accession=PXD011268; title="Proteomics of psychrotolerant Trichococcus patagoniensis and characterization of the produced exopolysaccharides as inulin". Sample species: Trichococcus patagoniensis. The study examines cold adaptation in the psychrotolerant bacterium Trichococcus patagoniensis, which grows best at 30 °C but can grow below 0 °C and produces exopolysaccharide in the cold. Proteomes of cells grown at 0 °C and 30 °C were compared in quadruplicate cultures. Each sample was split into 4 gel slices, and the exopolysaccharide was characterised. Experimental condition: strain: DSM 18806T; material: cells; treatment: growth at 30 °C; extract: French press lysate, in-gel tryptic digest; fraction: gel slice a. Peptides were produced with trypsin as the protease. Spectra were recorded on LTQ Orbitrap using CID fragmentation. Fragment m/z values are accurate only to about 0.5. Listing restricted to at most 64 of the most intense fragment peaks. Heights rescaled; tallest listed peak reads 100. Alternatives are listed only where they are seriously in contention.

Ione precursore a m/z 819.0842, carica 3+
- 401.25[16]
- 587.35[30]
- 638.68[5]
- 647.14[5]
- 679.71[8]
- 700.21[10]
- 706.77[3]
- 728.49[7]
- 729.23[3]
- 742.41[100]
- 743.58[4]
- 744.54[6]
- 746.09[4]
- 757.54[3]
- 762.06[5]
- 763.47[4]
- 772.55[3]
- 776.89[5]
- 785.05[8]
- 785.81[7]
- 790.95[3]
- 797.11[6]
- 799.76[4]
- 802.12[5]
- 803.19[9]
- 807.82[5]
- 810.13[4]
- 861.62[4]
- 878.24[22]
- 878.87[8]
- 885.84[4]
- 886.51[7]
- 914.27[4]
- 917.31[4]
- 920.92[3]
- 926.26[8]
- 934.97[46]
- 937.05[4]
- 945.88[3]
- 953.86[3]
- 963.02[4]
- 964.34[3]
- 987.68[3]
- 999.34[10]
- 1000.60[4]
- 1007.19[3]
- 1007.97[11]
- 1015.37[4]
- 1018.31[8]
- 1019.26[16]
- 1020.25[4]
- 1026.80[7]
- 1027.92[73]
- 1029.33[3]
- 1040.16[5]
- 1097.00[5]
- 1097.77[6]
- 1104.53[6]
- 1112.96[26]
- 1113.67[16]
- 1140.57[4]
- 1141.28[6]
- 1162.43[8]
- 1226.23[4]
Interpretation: TEPIGNGKDGQPVYLADLWPER - 99%
Modifications: none; Elemental formula: C110H167N29O35; Matched intensity: 62%; Backbone bonds with an ion: 10 of 21; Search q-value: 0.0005; Organism: Trichococcus patagoniensis; Measured neutral mass: 2454.231 Da; Order taken from the database: T1-E2, P3-I4, G5-D9, G10-Q11, P12-V13, Y14-L15, A16-D17, P20-E21
What each peak is: 401.25 is y3 +PER; 587.35 is y4 +W; 700.21 is y5 +L; 886.51 is y7 +AD; 1162.43 is y9 +YL; 679.71 is y11++ +PV; 772.55 is y13++ +GQ; 1007.97 is y18++; 1112.96 is y20++ +PI; 742.41 is y20+++; 878.24 is b17++; 934.97 is b18++ +L; 1027.92 is b19++ +W; 1141.28 is b21++ +PE; 1019.26 is b19-H2O++; 999.34 is y8 or y18-H2O++